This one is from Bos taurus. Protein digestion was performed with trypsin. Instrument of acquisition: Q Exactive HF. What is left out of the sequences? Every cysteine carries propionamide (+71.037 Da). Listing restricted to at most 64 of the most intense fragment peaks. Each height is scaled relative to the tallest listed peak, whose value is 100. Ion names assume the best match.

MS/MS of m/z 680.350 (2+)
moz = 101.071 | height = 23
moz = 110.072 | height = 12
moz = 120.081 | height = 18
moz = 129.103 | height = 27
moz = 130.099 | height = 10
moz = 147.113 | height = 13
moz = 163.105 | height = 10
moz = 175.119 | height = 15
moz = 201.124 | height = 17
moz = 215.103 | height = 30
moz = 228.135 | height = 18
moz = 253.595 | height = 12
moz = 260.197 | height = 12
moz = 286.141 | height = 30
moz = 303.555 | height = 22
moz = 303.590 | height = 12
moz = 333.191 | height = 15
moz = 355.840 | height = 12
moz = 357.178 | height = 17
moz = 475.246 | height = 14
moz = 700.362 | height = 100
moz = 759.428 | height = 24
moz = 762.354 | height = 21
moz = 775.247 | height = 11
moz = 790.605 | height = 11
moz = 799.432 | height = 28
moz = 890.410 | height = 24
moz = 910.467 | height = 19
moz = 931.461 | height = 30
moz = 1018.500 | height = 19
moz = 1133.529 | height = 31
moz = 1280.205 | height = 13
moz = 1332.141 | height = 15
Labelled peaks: 147.113 = y_1+ +K, 475.246 = y_4+ +EAQ, 700.362 = y_6+ +PQ, 799.432 = y_7+ +V, 215.103 = b_2+ +VD, 286.141 = b_3+ +A, 129.103 = y_1-H2O+, 910.467 = y_8-NH3+, 101.071 = Imm-Q, 120.081 = Imm-F
Call: VDAFQVPQEAQK (confidence 99%)
Modified residues: none; Elemental formula: C60H94N16O20; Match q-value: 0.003; Taxon: Bos taurus; Residues whose order the peaks leave open: V1-D2, F4-Q5, P7-Q8, E9-Q11
Probably mixed in: AGVDSGDGAELELK (2+), giving 228.135 = b_3+, 260.197 = y_2+, 759.428 = y_7+, 1018.500 = y_10+, 1133.529 = y_11+